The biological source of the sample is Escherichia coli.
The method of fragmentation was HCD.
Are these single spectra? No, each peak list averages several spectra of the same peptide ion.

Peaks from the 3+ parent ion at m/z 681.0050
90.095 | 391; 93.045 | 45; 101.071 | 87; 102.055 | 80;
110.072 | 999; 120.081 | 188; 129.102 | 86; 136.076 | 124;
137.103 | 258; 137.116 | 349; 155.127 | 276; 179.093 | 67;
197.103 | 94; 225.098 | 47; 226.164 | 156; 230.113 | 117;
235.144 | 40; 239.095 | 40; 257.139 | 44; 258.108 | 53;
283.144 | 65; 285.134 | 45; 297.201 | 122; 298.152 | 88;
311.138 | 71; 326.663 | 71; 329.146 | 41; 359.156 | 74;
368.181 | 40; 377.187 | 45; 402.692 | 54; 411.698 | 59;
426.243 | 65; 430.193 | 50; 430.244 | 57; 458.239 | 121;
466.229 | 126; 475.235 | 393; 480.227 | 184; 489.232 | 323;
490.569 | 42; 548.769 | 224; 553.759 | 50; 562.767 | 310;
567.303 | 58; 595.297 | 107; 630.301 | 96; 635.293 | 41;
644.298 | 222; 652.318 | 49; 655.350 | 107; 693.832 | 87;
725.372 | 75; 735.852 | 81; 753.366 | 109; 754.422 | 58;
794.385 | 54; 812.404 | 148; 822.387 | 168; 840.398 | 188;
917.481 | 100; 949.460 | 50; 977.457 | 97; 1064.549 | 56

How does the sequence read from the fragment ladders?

The precursor ion (m/z 681.0050, charge 3+) has a neutral mass of 2039.993 Da.

The y ions, taken from the C-terminus, build up from water plus a proton (19.018):
y1 155.127: +136.109 = K(+8.01)
y2 226.164: +71.037 = A
y3 297.201: +71.037 = A
y4 426.243: +129.042 = E
y6 655.350: +229.107 = possibly Q + T (order not shown)
y7 754.422: +99.072 = V
y8 917.481: +163.059 = Y
y9 1064.549: +147.068 = F
Gap from the last y ion to MH+: 976.45 = an unassigned stretch

Take a proton (1.007) as the start and read the b series from the N-terminus:
b? 458.239: +457.232 = an unassigned stretch
b? 595.297: +137.058 = H
b? 652.318: +57.021 = G
b? 753.366: +101.048 = T
b? 840.398: +87.032 = S
b? 977.457: +137.059 = H

Result: [457.232 Da]HGTSHFYV[229.107 Da]EAAK[Label:13C(6)15N(2)], incomplete where a mass is shown.

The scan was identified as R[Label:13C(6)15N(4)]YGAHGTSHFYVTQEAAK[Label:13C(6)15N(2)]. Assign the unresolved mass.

R[Label:13C(6)15N(4)]YGA accounts for the 457.232 gap (calc. 457.231).
TQ accounts for the 229.107 gap (calc. 229.106).
Whole peptide: calculated 2039.993 Da, measured 2039.993.

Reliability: 99%
Peak identities:
110.07,immonium H
137.12,y1-H2O
489.23,b9 2+
562.77,b10 2+
155.13,y1
644.30,b11 2+
120.08,immonium F
840.40,b8
480.23,b9-H2O 2+
822.39,b8-H2O
226.16,y2
812.40,a8
136.08,immonium Y
297.20,y3
458.24,b4
230.11,int(TQ)
753.37,b7
595.30,b5
655.35,y6
917.48,y8
977.46,b9
197.10,int(SH-CO)
298.15,b5 2+
693.83,b12 2+
101.07,immonium Q
102.06,immonium E
725.37,a7
359.16,int(TQE)
326.66,b6 2+
311.14,int(FY)
426.24,y4
283.14,int(FY-CO)
411.70,b8-H2O 2+
754.42,y7
567.30,a5
430.24,a4
1064.55,y9
258.11,int(QE)
949.46,a9
553.76,b10-H2O 2+
430.19,int(TQEA)
652.32,b6
225.10,int(SH)
285.13,int(HF)
377.19,b7 2+
257.14,int(HF-CO)
329.15,int(QEA)
635.29,b6-NH3
368.18,b7-H2O 2+